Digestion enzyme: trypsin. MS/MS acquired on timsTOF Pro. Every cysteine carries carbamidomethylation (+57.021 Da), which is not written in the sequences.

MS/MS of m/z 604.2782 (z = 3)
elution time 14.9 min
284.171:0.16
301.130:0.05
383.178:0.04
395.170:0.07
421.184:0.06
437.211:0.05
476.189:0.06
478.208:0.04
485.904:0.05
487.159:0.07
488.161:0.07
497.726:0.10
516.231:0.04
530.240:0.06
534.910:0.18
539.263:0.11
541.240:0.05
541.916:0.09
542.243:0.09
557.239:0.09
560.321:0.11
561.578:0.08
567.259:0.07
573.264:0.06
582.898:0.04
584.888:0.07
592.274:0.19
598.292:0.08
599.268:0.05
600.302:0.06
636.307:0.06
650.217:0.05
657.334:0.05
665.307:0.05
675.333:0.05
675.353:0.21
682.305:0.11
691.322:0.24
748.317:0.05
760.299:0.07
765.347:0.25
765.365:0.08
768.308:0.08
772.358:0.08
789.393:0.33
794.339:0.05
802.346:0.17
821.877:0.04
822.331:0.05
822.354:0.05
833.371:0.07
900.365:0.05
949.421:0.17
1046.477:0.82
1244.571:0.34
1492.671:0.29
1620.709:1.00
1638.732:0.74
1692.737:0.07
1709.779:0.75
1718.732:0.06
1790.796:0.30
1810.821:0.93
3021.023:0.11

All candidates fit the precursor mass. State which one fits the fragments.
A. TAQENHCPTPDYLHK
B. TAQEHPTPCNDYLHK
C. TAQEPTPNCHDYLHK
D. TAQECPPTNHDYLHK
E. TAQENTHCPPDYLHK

The answer is B.

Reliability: 0.99
Ion assignments:
- y2, 284.171
- y4, 560.321
- y5, 675.353
- y6, 789.393
- y7, 949.421
- y8, 1046.477
- y10, 1244.571
- y11++, 691.322
- y13, 1638.732
- y14, 1709.779
- b5, 567.259
- b7, 765.347
- b7++, 383.178
- y5-H2O, 657.334
- y6-NH3, 772.358
- y11-H2O++, 682.305
- y12-H2O, 1492.671
- y13-H2O, 1620.709
- y14-NH3, 1692.737
- b7-NH3, 748.317
- a5, 539.263
- precursor, 1810.821
- int. QEH, 395.170
- int. PCND, 487.159